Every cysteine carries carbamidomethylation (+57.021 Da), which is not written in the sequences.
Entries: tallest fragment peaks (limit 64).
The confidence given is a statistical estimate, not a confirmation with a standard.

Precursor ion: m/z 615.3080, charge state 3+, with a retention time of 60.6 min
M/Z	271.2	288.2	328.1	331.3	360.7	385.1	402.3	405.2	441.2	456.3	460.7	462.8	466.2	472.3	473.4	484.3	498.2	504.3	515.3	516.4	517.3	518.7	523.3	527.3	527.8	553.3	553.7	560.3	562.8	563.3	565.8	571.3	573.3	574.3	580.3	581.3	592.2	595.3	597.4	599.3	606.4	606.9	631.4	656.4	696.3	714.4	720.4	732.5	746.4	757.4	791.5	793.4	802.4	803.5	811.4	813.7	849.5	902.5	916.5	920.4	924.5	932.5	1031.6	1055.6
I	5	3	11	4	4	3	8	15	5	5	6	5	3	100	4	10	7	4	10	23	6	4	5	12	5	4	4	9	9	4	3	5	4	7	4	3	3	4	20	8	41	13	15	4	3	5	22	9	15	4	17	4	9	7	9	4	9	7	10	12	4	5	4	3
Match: EKPEANAAIEACSAALAK
Estimated confidence: 99%
Mods: only the fixed ones
Formula: C77H130N22O28S
Theoretical neutral mass: 1842.9146 Da
Mass error: -6.7 ppm
Cleavages seen: 8 of 17
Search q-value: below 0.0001
Source protein: Uncharacterized protein (AB1Y20_000018, A0AB34K4N4)
Organism: Prymnesium parvum
Order not fixed by the main ion series: E1-E4, A5-A8, S13-A14, L16-K18
Labelled peaks: y3 at 331.3; y7²⁺ at 360.7; y4 at 402.3; b9²⁺ at 462.8; b4-H2O at 466.2; b4 at 484.3; b10²⁺ or a5 at 527.3; y6 at 560.3; b11²⁺ at 562.8; y7 at 720.4; b15²⁺ at 757.4; y8 at 791.5; b8-H2O at 793.4; b8 at 811.4; y9-H2O at 902.5; y9 at 920.4; b9 at 924.5

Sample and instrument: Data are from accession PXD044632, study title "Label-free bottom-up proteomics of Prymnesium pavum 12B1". Sample from Prymnesium parvum. Sample details: strain: 12B1; material: lyophilized cell pellet; extract: tryptic peptides (urea/SDS lysate). Digestion protease: trypsin. MS/MS on Orbitrap Fusion, fragmentation by CID. Expect fragment mass errors of up to 0.5 m/z.